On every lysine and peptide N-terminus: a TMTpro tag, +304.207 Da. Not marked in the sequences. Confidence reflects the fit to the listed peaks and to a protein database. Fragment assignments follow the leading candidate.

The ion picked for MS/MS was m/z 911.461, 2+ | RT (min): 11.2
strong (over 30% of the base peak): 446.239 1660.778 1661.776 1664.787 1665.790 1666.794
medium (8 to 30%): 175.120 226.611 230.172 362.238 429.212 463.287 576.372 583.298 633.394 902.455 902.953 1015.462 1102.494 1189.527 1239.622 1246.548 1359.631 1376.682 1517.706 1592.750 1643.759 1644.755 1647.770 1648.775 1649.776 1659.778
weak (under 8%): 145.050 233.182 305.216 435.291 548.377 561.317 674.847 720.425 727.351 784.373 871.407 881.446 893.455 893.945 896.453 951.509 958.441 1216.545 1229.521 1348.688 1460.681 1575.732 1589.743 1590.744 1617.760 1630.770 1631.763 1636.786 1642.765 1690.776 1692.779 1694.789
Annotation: y1 = 175.12; y4 = 446.24; y5 = 583.30; y7 = 727.35; y8 = 784.37; y9 = 871.41; y10 = 958.44; y11 = 1015.46; y12 = 1102.49; y13 = 1189.53; y14 = 1246.55; y15 = 1359.63; y16 = 1460.68; b1 = 362.24; b2 = 463.29; b3 = 576.37; b4 = 633.39; b5 = 720.43; b8 = 951.51; b12 = 1239.62; b13 = 1376.68; y4-NH3 = 429.21; y14-NH3 = 1229.52; a2 = 435.29; a3 = 548.38; a13 = 1348.69; precursor-H2O++ = 902.46; precursor-NH3++ = 902.95; cleaved tag = 305.22
Interpretation: GTLGSSGSSGGSHPSSR, almost certain
Mods: only the fixed ones
Molecular formula: C66[13C]7H121N23[15N]2O29
Calculated monoisotopic mass: 1820.8938 Da
Cleavages seen: 13 of 16
From protein: Abl interactor 2 (Abi2, A0A087WRS3)
Protein positions: 184-200
Organism: Mus musculus
Order not fixed by the main ion series: G11-S12, P14-S16

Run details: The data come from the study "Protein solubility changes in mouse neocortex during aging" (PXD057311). Organism(s): Mus musculus. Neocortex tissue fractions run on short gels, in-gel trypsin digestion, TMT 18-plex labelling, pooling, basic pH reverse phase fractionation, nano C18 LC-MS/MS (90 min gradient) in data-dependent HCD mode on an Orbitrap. Recorded for this sample: run type: fraction series; material: neocortex; fraction: basic pH fraction 54. Proteins were subjected to digestion with trypsin. Setup: Orbitrap Exploris 480, HCD.